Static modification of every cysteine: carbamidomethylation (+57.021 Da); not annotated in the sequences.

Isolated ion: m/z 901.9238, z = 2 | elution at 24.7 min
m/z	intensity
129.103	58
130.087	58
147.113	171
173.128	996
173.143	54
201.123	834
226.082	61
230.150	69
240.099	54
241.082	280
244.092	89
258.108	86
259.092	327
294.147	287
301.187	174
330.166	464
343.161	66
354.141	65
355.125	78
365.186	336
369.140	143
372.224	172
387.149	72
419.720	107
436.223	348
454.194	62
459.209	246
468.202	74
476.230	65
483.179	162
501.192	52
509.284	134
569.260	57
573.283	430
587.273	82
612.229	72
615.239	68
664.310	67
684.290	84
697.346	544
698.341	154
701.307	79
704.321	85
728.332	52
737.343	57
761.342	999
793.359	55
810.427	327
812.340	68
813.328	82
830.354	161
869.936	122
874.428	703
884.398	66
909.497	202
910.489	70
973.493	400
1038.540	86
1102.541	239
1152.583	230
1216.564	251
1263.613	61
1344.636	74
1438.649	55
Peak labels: y7 = 761.342; a2 = 173.128; b2 = 201.123; y8 = 874.428; y7-64 = 697.346; b3 = 330.166; y5 = 573.283; y9 = 973.493; y4 = 436.223; y3 = 365.186; internal EE = 259.092; y8-64 = 810.427; y2 = 294.147; internal EE-18 = 241.082; y11 = 1216.564; b4 = 459.209; y10 = 1102.541; y11-64 = 1152.583; y9-64 = 909.497; y3-64 = 301.187; y4-64 = 372.224; y1 = 147.113; b7 = 830.354; internal EEQ-18 = 369.140; y5-64 = 509.284; internal NE = 244.092; y10-64 = 1038.540; internal EQ = 258.108; y6 = 704.321; b6-17 = 684.290; b7-17 = 813.328; b5 = 587.273; b6 = 701.307; y12 = 1344.636; internal EEQ = 387.149; y2-64 = 230.150; b7-18 = 812.340; y12-17^2+ = 664.310; internal NEV = 343.161; internal NE-18 = 226.082; y1-17 = 130.087; y1-18 = 129.103; b5-18 = 569.260; y13^2+ = 737.343; y14-17^2+ = 793.359; b13 = 1438.649; internal EQ-18 = 240.099; y13-18^2+ = 728.332; internal EEQN = 501.192
Leading candidate: SLEEQNEVIGMHAAM(ox)K (0.99)
Molecular formula: C74H123N21O27S2 | Share of listed intensity explained: 90% | Precursor neutral mass: 1801.833 Da | Order not fixed by the main ion series: S1-L2

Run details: The sample under study is from Homo sapiens. The study profiles proteins AMPylated by the human Fic enzyme HYPE in mammalian cell lysate using chemoproteomic ATP analogue probes and quantitative mass spectrometry. Runs compare lysates treated with different enzyme forms, probe against natural ATP, and titration series of ATP competitor and dilution. HEK cell lysates AMPylated in vitro with HYPE variants and alkyne ATP probe, enrichment and tryptic digestion, LC-MS/MS on a Q Exactive. The sample: method: LC-MS/MS Q Exactive. Cleavage enzyme: trypsin. Fragment ions were generated by HCD.